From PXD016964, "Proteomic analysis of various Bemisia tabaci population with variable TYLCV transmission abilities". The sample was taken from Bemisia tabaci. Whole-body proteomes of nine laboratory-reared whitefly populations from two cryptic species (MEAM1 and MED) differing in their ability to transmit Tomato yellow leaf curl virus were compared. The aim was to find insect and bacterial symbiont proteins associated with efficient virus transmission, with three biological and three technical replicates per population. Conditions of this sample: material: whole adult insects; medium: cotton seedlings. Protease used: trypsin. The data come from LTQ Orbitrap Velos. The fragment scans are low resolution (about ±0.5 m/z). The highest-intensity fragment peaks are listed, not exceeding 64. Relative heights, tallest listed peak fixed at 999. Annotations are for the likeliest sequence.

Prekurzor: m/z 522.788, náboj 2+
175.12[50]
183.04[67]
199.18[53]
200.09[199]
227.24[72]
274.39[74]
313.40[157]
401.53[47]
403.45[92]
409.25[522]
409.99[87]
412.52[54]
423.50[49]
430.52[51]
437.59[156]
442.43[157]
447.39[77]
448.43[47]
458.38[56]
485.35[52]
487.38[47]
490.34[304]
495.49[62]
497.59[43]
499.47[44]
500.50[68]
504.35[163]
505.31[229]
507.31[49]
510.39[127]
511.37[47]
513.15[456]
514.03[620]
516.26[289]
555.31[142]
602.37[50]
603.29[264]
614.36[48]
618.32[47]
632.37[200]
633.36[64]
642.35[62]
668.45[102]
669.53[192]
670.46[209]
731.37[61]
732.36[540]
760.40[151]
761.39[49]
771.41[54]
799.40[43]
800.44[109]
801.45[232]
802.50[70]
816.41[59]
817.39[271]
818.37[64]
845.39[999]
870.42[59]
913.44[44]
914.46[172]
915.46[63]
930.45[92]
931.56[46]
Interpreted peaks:
- 845.39: y7
- 514.03: prec-H2O^2
- 732.36: y6
- 490.34: y4
- 603.29: y5
- 200.09: b2
- 442.43: b4
- 313.40: b3
- 555.31: b5
- 403.45: y3
- 183.04: b2-NH3
- 642.35: b6
- 870.42: b8
- 771.41: b7
- 175.12: y1
- 614.36: a6
- 487.38: y8^2
First choice: AQLELSQ(+0.98)VR (confidence 99%)
Mods: deamidation on Q7; Molecular formula: C44H77N13O16; Intensity explained: 42%; Bond coverage: 8 of 8; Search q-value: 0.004; Precursor neutral mass: 1043.561 Da; Order not fixed by the main ion series: none